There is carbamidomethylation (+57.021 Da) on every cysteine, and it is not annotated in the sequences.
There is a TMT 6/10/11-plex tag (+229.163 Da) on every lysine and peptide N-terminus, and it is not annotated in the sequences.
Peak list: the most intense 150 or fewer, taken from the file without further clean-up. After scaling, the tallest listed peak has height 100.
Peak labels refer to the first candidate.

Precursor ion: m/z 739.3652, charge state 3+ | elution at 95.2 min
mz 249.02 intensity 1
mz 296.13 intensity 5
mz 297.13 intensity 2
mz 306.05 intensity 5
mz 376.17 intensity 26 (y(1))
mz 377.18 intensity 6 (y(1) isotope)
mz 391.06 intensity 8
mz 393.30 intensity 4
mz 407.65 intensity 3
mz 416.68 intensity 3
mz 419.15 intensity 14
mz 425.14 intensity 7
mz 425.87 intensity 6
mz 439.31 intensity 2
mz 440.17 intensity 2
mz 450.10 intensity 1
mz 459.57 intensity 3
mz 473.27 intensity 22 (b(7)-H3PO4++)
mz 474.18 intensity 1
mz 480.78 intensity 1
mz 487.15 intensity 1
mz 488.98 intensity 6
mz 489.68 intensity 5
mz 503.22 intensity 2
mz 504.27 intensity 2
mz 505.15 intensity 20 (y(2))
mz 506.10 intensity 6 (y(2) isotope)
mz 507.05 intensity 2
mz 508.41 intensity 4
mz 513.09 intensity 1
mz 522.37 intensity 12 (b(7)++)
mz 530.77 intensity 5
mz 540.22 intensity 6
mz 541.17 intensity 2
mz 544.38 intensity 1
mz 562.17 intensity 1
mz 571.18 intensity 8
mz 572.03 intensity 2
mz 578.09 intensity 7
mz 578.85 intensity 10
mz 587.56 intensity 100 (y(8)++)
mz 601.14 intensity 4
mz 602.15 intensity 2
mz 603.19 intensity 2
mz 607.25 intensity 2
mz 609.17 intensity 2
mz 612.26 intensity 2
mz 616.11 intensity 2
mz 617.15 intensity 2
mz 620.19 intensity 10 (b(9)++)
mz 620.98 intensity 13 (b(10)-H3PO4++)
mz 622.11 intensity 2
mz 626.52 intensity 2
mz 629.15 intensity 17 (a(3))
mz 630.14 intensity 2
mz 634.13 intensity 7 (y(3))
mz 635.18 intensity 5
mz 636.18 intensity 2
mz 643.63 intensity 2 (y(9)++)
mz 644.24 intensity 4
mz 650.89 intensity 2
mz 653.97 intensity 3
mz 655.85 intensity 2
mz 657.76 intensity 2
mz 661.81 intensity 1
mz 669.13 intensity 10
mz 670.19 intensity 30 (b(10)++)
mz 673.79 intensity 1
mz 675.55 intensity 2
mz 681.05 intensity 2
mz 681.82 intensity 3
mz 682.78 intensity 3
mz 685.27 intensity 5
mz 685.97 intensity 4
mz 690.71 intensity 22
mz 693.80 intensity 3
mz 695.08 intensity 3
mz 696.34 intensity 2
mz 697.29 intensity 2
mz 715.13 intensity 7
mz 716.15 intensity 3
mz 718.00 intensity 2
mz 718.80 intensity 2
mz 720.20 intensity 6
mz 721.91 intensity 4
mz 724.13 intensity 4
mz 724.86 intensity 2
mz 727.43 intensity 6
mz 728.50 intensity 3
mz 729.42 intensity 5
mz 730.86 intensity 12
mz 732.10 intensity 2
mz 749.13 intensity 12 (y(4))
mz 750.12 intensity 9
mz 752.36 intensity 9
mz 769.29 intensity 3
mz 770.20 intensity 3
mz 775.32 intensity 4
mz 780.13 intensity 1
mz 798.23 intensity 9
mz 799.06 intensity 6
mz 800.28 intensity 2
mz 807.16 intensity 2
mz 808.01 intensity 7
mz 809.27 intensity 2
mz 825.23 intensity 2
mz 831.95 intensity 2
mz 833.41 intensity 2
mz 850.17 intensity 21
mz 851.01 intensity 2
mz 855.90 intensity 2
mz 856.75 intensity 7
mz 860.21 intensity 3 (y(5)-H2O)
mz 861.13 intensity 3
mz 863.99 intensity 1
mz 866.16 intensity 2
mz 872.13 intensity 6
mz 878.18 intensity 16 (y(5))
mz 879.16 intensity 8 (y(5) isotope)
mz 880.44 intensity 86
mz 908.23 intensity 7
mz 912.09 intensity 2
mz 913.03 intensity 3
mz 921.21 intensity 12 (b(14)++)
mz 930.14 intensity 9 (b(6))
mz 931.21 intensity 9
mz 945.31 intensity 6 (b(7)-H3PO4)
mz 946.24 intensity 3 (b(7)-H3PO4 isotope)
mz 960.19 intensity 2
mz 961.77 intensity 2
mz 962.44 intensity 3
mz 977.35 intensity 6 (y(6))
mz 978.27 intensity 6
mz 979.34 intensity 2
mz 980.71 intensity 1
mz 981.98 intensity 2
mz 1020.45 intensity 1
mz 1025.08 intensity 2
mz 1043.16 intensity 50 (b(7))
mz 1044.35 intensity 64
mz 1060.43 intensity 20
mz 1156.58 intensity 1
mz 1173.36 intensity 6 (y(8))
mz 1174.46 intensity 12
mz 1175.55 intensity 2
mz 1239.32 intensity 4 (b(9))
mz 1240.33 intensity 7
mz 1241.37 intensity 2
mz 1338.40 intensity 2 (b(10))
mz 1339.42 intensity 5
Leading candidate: YPS[+79.9663]GSEIPVVEDEEK (0.60); alternatively YPSGS[+79.9663]EIPVVEDEEK (0.35)
Observed mass: 2215.074 Da

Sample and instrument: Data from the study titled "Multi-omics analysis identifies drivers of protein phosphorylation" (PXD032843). Organism(s): Mus musculus. Protease: trypsin. Which fragmentation method? CID. Low-resolution MS/MS; allow 0.5 m/z on fragment masses.